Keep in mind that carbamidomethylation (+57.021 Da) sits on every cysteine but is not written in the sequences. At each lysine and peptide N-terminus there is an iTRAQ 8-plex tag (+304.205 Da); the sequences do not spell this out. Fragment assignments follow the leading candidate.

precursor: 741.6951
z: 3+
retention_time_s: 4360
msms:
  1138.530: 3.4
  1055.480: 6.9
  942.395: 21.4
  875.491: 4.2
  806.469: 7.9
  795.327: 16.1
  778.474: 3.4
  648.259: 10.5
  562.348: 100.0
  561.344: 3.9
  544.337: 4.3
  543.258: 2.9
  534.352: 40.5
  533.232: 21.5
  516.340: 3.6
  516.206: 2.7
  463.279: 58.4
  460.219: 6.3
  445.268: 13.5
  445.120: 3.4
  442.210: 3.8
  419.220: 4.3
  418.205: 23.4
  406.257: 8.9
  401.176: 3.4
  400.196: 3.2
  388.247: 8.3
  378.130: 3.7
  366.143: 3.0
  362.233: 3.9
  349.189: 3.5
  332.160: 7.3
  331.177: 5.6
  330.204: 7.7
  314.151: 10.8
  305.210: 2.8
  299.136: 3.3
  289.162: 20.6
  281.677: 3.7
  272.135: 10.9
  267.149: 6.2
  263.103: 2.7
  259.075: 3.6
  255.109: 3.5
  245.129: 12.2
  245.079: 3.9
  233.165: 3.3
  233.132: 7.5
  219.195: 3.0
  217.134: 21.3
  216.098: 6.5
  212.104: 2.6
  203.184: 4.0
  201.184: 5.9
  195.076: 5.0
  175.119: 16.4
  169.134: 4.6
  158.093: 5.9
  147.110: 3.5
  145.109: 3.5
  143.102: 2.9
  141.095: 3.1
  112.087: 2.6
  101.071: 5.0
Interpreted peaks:
101.071  Q immonium
112.087  R-NH3 immonium
158.093  y_1-NH3
175.119  y_1
216.098  SQ internal
217.134  PF-CO internal
245.079  DE internal
245.129  PF internal
263.103  FD internal
272.135  y_2-NH3
289.162  y_2
305.210  intact tag
314.151  PFS-H2O internal
332.160  PFS internal
378.130  FDD internal
400.196  y_3-H2O
401.176  y_3-NH3
406.257  b_1
418.205  y_3
445.268  b_2-H2O
460.219  PFSQ internal
463.279  b_2
516.206  y_4-NH3
533.232  y_4
534.352  a_3
544.337  b_3-H2O
562.348  b_3
648.259  y_5
778.474  a_5
795.327  y_6
806.469  b_5
875.491  b_6-H2O
942.395  y_7
1055.480  y_8
1138.530  y_9-CH4SO
Best match: TGVPFSQM(ox)IFFDDENR
P(correct): 99%
Not ruled out: none in contention
Modified residues: oxidation on M8
Calculated monoisotopic mass: 2222.0621 Da
Mass error: +0.6 ppm
Matched intensity: 80%
Backbone bonds with an ion: 12 of 15
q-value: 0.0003
Precursor neutral mass: 2222.063 Da

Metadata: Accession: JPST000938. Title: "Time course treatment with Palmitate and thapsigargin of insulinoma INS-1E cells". Organism(s): Rattus rattus. The sample: material: INS-1E insulinoma cells; strain: INS-1E. Proteins were proteolysed with trypsin. The fragmentation method was HCD, and the measurements were made on LTQ Orbitrap Velos.